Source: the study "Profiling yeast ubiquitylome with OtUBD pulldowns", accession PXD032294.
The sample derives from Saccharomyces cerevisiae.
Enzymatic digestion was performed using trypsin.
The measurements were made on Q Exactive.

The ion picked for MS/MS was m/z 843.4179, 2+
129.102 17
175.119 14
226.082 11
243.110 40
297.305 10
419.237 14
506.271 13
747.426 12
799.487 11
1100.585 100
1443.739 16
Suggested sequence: NQSQQPQQQLSPFR, fairly confident
Modified residues: none
Theoretical neutral mass: 1684.8281 Da
Mass error: -4.1 ppm
Bonds covered: 6 of 13
Protein match: Protein SSD1 (SSD1, P24276)
Interpreted peaks: {"175.119": "y1", "226.082": "b2-NH3", "243.110": "b2", "419.237": "y3", "506.271": "y4", "747.426": "y6", "1100.585": "y9", "1443.739": "y12"}